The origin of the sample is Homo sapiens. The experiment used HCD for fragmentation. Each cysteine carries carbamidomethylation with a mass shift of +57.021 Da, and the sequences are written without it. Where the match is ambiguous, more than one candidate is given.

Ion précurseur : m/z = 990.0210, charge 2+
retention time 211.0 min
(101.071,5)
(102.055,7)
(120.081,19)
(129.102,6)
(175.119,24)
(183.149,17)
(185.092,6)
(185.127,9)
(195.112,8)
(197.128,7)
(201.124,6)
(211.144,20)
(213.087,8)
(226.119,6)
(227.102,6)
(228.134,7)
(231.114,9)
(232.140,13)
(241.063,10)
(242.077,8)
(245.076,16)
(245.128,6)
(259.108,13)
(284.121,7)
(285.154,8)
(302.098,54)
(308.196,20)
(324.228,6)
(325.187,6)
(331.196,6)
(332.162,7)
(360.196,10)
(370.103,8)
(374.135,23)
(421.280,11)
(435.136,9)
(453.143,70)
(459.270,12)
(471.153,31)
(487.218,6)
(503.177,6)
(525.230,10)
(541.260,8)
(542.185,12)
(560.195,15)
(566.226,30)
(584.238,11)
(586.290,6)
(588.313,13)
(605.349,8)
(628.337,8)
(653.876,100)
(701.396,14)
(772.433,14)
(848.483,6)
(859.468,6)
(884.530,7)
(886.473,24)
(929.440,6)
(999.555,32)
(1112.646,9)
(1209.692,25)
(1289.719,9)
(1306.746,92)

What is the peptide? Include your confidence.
{"[Gln->pyro-Glu]-QFDEGLPPILNALEVQGR": 0.99}

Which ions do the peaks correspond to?
y1 175.119
y2 232.140
y3 360.196
y4 459.270
y5 588.313
y6 701.396
y7 772.433
y8 886.473
y9 999.555
y10 1112.646
y11 1209.692
y11 2+ 605.349
y12 1306.746
y12 2+ 653.876
b2 259.108
b3 374.135
b4 503.177
b5 560.195
y12-NH3 1289.719
b2-NH3 242.077
b5-H2O 542.185
a2 231.114
int(LP-CO) 183.149
int(AL) 185.127
int(PP) 195.112
int(LP) 211.144
int(LN) 228.134
int(DE) 245.076
int(VQG) 285.154
int(DEG) 302.098
int(LPP) 308.196
int(PIL) 324.228
int(LPPI) 421.280
Imm-Q 101.071
Imm-E 102.055
Imm-F 120.081

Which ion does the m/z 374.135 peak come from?
m/z 374.135 = b3; the first 3 residues (QFD), charge 1+.

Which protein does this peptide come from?
ATP synthase F(1) complex subunit beta, mitochondrial (ATP5F1B, P06576), residues 74 to 91.

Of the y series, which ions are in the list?
y1, y2, y3, y4, y5, y6, y7, y8, y9, y10, y11 and y12.

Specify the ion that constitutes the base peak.
The peak at m/z 653.876 comes from y12 2+, that is, the last 12 residues (PPILNALEVQGR), charge 2+.